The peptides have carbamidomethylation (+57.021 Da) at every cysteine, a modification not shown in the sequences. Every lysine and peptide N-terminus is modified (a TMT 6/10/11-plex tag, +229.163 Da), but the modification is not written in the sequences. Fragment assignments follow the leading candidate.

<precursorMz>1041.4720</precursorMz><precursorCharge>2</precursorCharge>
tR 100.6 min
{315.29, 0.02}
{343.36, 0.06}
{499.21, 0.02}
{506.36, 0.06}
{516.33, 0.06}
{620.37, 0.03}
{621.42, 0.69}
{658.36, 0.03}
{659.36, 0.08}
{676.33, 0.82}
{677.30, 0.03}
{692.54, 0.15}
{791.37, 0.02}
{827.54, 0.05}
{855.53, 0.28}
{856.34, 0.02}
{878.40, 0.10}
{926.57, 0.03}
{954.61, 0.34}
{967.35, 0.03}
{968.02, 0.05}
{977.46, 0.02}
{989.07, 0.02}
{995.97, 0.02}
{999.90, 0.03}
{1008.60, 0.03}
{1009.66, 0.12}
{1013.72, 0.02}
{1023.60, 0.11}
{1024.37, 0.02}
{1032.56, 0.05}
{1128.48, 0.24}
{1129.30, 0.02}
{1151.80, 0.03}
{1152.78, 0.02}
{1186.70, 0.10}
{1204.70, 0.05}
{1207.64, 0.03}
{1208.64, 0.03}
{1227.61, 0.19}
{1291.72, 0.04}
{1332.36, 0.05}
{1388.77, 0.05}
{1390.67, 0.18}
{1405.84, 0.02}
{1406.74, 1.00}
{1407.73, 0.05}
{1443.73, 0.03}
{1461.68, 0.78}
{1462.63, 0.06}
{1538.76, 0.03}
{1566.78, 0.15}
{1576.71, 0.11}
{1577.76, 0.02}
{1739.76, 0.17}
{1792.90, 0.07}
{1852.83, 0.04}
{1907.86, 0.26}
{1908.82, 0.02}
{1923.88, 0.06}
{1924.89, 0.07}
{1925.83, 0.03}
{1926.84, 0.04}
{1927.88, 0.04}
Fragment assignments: 516.33 = y4; 676.33 = y5 +C; 791.37 = y6 +D; 878.40 = y7 +S; 1128.48 = y9 +SY; 1227.61 = y10 +V; 1390.67 = y11 +Y; 1461.68 = y12 +A; 1576.71 = y13 +D; 1739.76 = y14 +Y; 343.36 = b1 +L; 506.36 = b2 +Y; 621.42 = b3 +D; 692.54 = b4 +A; 855.53 = b5 +Y; 954.61 = b6 +V; 1204.70 = b8 +SY; 1291.72 = b9 +S; 1406.74 = b10 +D; 1566.78 = b11 +C; 1792.90 = b13 +PE; 1907.86 = b14 +D; 499.21 = y4-NH3; 658.36 = y5-H2O; 659.36 = y5-NH3; 1443.73 = y12-H2O; 1023.60 = b7-H2O; 1186.70 = b8-H2O; 1388.77 = b10-H2O; 315.29 = a1; 827.54 = a5; 926.57 = a6; 1013.72 = a7; 1538.76 = a11; 1032.56 = p-H2O(2+); 677.30 = y5 13C; 856.34 = b5 13C; 1129.30 = y9 13C; 1407.73 = b10 13C; 1462.63 = y12 13C; 1577.76 = y13 13C; 1908.82 = b14 13C
Rank 1: LYDAYVSYSDCPEDR [0.99]
PTMs: only the fixed ones
Molecular formula: C88[13C]4H133N20[15N]O32S
Matched intensity: 89%
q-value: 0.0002
Neutral mass: 2080.929 Da
Order taken from the database: S7-Y8, P12-E13

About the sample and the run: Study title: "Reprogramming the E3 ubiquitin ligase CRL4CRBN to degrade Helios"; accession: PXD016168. Derived from Homo sapiens. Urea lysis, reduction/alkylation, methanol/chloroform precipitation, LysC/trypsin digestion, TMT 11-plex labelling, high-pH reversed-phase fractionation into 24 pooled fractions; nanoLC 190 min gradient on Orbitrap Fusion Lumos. Sample conditions: run type: fraction series; strain: Jurkat; material: cells; health: T-cell acute lymphoblastic leukemia cell line; time: 4 hours; tmt channels: vehicle (DMSO) x3, ALV1 1 µM, ALV2 1 µM; fraction: 15. The peptides come from proteins digested with trypsin. Acquired on Orbitrap Fusion Lumos with CID. The fragment scans are low resolution (about ±0.5 m/z).